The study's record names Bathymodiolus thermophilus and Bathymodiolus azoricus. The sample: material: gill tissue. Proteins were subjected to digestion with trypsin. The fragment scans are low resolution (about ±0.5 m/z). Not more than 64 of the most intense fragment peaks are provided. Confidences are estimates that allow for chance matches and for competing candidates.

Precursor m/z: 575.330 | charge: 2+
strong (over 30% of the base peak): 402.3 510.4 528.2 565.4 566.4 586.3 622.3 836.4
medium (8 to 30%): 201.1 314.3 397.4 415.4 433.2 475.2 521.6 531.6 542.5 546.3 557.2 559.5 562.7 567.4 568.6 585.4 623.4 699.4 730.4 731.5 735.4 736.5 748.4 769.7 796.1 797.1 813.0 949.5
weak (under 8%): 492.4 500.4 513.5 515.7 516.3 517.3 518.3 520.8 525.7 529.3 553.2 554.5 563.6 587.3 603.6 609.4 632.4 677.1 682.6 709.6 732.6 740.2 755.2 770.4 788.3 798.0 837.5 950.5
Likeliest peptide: SLLTLGYPASK, very high
PTMs: none | Monoisotopic mass: 1148.6441 Da | Bonds covered: 6 of 10 | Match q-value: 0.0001 | Measured neutral mass: 1148.645 Da | Stretches of unproven order: S1-L2, P8-K11
Interpreted peaks: 402.3 y4, 565.4 y5, 622.3 y6, 735.4 y7, 836.4 y8, 949.5 y9, 475.2 y9^2+, 201.1 b2, 314.3 b3, 415.4 b4, 528.2 b5, 585.4 b6, 748.4 b7, 397.4 b4-H2O, 510.4 b5-H2O, 730.4 b7-H2O, 500.4 a5, 566.4 precursor-H2O^2+, 529.3 b5 M+1, 623.4 y6 M+1, 736.5 y7 M+1, 837.5 y8 M+1, 950.5 y9 M+1